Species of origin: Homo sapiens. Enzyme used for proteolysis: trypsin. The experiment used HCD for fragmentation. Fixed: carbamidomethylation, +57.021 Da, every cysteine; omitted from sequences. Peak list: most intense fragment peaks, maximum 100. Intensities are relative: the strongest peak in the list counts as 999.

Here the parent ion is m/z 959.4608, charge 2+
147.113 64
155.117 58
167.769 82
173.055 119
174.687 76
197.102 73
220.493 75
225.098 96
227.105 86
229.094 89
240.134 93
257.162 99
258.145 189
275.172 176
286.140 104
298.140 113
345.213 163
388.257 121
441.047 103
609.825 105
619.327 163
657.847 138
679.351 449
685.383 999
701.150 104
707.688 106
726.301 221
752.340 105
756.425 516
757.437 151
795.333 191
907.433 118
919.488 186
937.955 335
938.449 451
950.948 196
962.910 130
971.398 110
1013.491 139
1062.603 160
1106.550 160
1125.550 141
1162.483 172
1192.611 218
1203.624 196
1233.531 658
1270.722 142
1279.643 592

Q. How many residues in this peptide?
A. A total of 16 residues.

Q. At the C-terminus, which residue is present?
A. K, that is, lysine.

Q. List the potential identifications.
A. [+43.0058]-ELESHSSWYAPEALQK 90%

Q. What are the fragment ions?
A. 147.11 [y1+], 173.06 [b1+], 197.10 [SH-CO internal], 225.10 [SH internal], 227.11 [PE internal], 257.16 [y2-H2O+], 258.15 [a2+], 275.17 [y2+], 286.14 [b2+], 298.14 [APE internal], 388.26 [y3+], 685.38 [y6+], 726.30 [b6+], 756.43 [y7+], 795.33 [b7-H2O+], 919.49 [y8+], 950.95 [precursor-NH3++], 1162.48 [b9+], 1192.61 [y10+], 1233.53 [b10+], 1279.64 [y11+]

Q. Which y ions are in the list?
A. y1, y2, y3, y6, y7, y8, y10 and y11.